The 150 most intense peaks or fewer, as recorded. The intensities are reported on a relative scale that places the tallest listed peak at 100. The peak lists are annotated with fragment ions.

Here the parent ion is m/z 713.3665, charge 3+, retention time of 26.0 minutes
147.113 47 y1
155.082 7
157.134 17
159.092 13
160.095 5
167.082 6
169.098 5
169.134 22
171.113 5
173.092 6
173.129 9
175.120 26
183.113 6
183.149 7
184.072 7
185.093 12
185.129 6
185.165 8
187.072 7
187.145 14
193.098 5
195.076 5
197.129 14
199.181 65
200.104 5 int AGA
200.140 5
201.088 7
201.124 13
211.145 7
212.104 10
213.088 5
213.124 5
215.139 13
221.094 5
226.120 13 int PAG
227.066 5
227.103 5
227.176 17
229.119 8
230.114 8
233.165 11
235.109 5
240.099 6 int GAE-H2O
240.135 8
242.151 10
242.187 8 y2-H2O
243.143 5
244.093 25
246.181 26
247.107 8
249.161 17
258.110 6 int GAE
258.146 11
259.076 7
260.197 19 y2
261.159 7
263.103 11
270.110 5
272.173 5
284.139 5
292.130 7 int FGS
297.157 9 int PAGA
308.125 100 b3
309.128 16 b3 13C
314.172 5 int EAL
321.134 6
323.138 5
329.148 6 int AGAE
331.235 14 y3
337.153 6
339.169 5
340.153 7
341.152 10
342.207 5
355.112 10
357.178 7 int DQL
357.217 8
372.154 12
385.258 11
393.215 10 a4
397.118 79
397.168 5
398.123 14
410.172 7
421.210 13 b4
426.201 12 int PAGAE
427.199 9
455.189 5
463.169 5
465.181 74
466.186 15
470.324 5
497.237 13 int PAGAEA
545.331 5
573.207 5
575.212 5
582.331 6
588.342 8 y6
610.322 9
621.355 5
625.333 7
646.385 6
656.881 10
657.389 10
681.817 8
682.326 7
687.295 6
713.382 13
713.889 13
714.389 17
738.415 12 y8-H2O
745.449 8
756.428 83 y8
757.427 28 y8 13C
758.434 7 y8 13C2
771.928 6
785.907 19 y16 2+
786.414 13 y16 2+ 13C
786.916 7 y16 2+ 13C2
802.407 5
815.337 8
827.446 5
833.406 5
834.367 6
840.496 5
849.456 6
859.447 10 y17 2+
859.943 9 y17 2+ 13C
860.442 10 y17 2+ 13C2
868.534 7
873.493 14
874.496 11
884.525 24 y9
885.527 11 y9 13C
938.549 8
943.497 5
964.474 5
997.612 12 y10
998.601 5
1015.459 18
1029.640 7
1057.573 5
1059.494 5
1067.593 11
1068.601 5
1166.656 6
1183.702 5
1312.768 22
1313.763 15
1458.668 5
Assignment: SGYLFGSGEDQLKPAGAEALK, secure, 99%
Formula: C95H148N24O32 | Precursor error: +4.0 ppm | Cleavages seen: 10 of 20 | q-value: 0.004 | From protein: Putative Outer membrane protein, OmpA/MotB family (NITMOv2_0198, A0A0K2G6R5) | Order not fixed by the main ion series: S1-Y3, G6-Q11, P14-A15, G16-E18

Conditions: The biological source of the sample is Nitrospira moscoviensis. The sample: strain: M-1; genome: NZ_CP011801.1; material: cells; medium: NOB mineral salts medium with nitrite; setting: membrane bioreactor, steady state; extract: membrane protein fraction (DDM solubilised). Digest: trypsin. The instrument in this experiment was Q Exactive.